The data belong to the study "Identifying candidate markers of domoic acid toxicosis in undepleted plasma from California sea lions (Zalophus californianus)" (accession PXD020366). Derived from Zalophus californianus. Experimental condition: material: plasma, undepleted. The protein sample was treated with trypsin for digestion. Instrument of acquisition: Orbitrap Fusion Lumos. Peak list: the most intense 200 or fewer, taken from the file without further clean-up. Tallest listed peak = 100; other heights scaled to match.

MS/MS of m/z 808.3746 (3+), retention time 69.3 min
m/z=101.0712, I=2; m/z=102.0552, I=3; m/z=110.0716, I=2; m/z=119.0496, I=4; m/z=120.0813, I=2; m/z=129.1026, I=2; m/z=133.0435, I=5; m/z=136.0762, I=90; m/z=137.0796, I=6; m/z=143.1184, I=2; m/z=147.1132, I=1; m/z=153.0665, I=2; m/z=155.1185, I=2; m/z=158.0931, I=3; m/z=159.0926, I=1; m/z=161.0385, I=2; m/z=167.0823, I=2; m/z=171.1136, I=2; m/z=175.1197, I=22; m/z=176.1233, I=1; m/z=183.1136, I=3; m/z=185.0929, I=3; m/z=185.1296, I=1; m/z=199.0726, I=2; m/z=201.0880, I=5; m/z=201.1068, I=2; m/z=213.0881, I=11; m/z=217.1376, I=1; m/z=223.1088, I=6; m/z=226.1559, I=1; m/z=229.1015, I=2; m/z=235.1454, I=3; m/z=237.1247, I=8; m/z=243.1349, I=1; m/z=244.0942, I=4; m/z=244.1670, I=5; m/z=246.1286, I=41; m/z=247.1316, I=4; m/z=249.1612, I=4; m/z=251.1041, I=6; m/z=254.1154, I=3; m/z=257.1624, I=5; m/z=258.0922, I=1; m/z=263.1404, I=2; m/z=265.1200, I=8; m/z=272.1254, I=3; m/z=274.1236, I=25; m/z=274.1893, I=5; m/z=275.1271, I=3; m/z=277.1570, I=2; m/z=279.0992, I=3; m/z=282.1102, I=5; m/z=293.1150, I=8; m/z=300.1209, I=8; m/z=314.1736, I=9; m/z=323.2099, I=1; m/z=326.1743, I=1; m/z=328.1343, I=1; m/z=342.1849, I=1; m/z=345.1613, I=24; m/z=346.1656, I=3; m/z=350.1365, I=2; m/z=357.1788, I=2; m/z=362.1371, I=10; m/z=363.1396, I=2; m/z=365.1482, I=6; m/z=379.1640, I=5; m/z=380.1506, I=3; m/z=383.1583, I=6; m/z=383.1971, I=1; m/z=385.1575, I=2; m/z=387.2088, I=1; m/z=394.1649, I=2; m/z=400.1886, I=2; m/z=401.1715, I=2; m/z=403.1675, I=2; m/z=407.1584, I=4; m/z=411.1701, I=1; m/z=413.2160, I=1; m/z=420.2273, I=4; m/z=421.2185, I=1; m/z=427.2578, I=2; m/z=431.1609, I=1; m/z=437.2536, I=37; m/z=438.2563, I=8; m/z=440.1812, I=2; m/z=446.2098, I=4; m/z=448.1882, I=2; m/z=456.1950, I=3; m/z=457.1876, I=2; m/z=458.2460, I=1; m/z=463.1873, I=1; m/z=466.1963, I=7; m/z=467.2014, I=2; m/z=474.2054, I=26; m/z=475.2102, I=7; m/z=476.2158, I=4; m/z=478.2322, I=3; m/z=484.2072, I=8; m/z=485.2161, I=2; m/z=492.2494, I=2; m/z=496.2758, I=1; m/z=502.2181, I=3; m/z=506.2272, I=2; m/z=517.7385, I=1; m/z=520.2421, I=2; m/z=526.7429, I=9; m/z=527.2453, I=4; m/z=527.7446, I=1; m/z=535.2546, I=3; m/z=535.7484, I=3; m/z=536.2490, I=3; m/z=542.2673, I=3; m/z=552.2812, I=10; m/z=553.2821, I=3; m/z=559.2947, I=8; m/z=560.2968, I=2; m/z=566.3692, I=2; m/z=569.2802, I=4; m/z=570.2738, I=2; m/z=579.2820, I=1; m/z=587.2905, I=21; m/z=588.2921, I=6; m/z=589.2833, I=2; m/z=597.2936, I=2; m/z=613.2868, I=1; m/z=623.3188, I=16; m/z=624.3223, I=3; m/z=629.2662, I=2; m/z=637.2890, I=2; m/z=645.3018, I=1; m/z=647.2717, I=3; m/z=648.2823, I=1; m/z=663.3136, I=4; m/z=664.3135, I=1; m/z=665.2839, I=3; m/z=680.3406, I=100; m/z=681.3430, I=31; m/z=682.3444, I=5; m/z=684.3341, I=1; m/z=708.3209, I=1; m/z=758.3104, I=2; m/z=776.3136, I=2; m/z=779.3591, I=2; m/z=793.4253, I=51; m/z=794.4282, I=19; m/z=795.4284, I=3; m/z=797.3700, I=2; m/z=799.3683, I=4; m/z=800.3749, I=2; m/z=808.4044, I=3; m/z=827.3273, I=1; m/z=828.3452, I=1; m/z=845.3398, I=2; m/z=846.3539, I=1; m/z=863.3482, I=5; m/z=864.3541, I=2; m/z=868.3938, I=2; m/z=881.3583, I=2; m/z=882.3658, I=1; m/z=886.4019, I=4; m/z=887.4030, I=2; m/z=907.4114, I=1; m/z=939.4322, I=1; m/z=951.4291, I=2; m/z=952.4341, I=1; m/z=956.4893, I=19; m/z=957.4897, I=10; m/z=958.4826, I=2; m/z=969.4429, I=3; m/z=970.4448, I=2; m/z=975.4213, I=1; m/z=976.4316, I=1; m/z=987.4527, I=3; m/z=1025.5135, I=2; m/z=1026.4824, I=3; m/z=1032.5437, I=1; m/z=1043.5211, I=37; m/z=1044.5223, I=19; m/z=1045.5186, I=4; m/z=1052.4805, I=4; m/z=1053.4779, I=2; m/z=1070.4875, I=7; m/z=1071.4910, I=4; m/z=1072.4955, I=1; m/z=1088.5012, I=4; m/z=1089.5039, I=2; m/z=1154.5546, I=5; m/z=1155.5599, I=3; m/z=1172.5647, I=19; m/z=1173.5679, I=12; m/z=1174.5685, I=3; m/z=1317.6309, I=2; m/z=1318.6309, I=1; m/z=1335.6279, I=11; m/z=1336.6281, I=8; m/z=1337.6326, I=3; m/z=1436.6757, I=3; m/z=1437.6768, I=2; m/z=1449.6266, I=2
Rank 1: C[Carbamidomethyl]LAELPDSTTYESYLGADYVR [99%]
Modifications: carbamidomethylation on C1
Elemental formula: C106H159N25O38S
Monoisotopic mass: 2422.0999 Da
Precursor error: +0.9 ppm
Intensity explained: 82%
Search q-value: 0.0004
Source protein: Serotransferrin (LOC113916747, A0A6J2CBT6)
Position in protein: 667-687
Organism: Zalophus californianus
Precursor neutral mass: 2422.102 Da
Assignments: y(6) at 680.3406, immonium Y at 136.0762, y(7) at 793.4253, a(2) at 246.1286, y(9) at 1043.5211, y(3) at 437.2536, y(6) iso1 at 681.3430, b(4) at 474.2054, b(2) at 274.1236, b(3) at 345.1613, y(1) at 175.1197, b(5) at 587.2905, y(8) at 956.4893, y(10) at 1172.5647, y(7) iso1 at 794.4282, y(9) iso1 at 1044.5223, y(5) at 623.3188, y(10) iso1 at 1173.5679, internal-PD at 213.0881, y(11) at 1335.6279, y(4) at 552.2812, internal-YES-H2O at 362.1371, y(8) iso1 at 957.4897, internal-LAE at 314.1736, y(3) iso1 at 438.2563, a(5) at 559.2947, internal-TY at 265.1200, y(11) iso1 at 1336.6281, internal-YE at 293.1150, internal-PDS at 300.1209, internal-TY-CO at 237.1247, b(10)-H2O at 1070.4875, b(4) iso1 at 475.2102, immonium Y iso1 at 137.0796, internal-SY-CO at 223.1088, b(5) iso1 at 588.2921, internal-SY at 251.1041, y(6) iso2 at 682.3444, a(1) at 133.0435, y(2)-NH3 at 257.1624, y(10)-H2O at 1154.5546, y(2) at 274.1893, internal-AE at 201.0880, internal-PDS-H2O at 282.1102, internal-GAD at 244.0942, y(9) iso2 at 1045.5186, b(4) iso2 at 476.2158, a(4) at 446.2098, internal-YL-CO at 249.1612, y(6)-NH3 at 663.3136, b(10)-H2O iso1 at 1071.4910, a(2) iso1 at 247.1316, b(7) at 799.3683, b(10) at 1088.5012, b(5)-H2O at 569.2802, b(8) at 886.4019, internal-GADY at 407.1584, y(3)-NH3 at 420.2273, y(12) at 1436.6757, y(5) iso1 at 624.3223, internal-PD-CO at 185.0929, y(10)-H2O iso1 at 1155.5599, internal-DY at 279.0992, b(3) iso1 at 346.1656, internal-YV-CO at 235.1454, y(4) iso1 at 553.2821, y(10) iso2 at 1174.5685, b(9)-H2O at 969.4429, b(9) at 987.4527, y(7) iso2 at 795.4284, internal-PDSTT at 502.2181, b(4)-H2O at 456.1950, immonium E at 102.0552, y(11) iso2 at 1337.6326, b(2) iso1 at 275.1271, y(1)-NH3 at 158.0931, internal-PDSTTY at 665.2839, y(4)-NH3 at 535.2546, internal-YES at 380.1506, internal-YV at 263.1404, internal-LGAD at 357.1788, b(10) iso1 at 1089.5039, y(12) iso1 at 1437.6768, internal-PDST at 401.1715, internal-LAEL at 427.2578, y(9)-H2O at 1025.5135, internal-LG at 171.1136, a(5) iso1 at 560.2968, b(7) iso1 at 800.3749, internal-TYE at 394.1649, b(8)-H2O at 868.3938, b(8) iso1 at 887.4030, y(11)-H2O at 1317.6309, b(9)-H2O iso1 at 970.4448, internal-YES-H2O iso1 at 363.1396, b(13)-H2O at 1449.6266, internal-ADY at 350.1365, internal-LG-CO at 143.1184, internal-YL at 277.1570, internal-LA at 185.1296, internal-EL at 243.1349, internal-LPD at 326.1743, b(10)-H2O iso2 at 1072.4955, y(6)-NH3 iso1 at 664.3135, y(1) iso1 at 176.1233, y(11)-H2O iso1 at 1318.6309